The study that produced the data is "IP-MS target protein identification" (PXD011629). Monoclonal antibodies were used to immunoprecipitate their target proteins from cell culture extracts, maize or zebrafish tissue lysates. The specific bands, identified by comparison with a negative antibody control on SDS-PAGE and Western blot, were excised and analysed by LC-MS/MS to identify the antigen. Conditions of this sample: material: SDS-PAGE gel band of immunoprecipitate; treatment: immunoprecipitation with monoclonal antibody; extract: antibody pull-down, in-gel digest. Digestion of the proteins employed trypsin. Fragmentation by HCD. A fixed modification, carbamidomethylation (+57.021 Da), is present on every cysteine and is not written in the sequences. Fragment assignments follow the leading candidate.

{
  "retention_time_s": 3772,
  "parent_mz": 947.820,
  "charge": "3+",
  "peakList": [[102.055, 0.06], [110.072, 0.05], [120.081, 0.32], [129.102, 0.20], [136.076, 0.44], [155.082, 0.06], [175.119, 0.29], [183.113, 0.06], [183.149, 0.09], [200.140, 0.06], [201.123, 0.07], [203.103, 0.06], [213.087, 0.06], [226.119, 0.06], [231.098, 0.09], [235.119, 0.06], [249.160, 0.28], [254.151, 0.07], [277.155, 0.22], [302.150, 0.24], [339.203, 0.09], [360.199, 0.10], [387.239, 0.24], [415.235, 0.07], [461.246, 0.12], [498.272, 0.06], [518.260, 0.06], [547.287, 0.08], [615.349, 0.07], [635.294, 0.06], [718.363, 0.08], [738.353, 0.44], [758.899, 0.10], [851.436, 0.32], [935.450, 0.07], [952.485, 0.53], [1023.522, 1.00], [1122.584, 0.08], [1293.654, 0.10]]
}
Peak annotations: 175.119 is y1; 360.199 is y3; 461.246 is y4; 738.353 is y6; 851.436 is y7; 952.485 is y8; 1023.522 is y9; 1122.584 is y10; 1293.654 is y12; 302.150 is b3; 415.235 is b4; 935.450 is y8-NH3; 387.239 is a4; 155.082 is GP internal; 203.103 is ET-CO internal; 213.087 is ET-H2O internal; 231.098 is ET internal; 339.203 is PLQ internal; 102.055 is E immonium; 120.081 is F immonium; 136.076 is Y immonium
Proposed peptides:
1. FGPLQVLETYGLTEGNVATINYTGQR (0.90)
Modifications: none | Calculated mass: 2840.4345 Da | Intensity explained: 73% | Cleavages seen: 11 of 25 | Protein's organism: Homo sapiens | Measured neutral mass: 2840.438 Da